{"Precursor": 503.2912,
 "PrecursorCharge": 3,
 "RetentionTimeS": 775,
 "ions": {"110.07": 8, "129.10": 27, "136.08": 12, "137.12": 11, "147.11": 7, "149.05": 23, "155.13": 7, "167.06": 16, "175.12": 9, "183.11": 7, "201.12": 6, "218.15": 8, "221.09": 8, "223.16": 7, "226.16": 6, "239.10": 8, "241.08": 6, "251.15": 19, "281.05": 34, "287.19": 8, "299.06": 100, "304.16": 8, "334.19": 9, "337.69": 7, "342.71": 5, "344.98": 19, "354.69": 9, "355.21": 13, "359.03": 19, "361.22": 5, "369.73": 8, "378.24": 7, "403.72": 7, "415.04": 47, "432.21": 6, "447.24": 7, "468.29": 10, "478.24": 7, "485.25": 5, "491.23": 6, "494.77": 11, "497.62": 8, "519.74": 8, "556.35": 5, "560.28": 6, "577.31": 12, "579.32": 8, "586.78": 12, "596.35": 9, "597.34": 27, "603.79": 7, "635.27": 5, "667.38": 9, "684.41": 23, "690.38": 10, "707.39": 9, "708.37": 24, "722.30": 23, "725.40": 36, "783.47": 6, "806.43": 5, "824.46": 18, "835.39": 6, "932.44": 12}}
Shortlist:
1. KKLDAQVQELHAK (99%)
Elemental formula: C66H114N20O20
Error: -0.0 ppm
Matched intensity: 33%
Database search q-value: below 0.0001
Assignments: imm. H (110.07), b2 2+ (129.10), y1 (147.11), y2-NH3 (201.12), y2 (218.15), b6-NH3 2+ (334.19), b6 2+ (342.71), y6-NH3 2+ (354.69), y3 (355.21), y4 (468.29), precursor-NH3 3+ (497.62), b5 (556.35), y5 (597.34), b6-NH3 (667.38), b6 (684.41), y12 2+ (690.38), y6-H2O (707.39), y6-NH3 (708.37), y6 (725.40), b7 (783.47), y7 (824.46)

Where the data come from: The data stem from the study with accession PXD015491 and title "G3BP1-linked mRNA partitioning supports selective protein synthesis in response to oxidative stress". Sample: Homo sapiens. The sample: strain: PC-3; material: cells; extract: streptavidin pull-down of APEX-biotinylated proteins; silac mix: light empty-vector APEX control and heavy APEX-G3BP1. Proteolytic enzyme: trypsin. Instrument and fragmentation method: Orbitrap Fusion Lumos, HCD.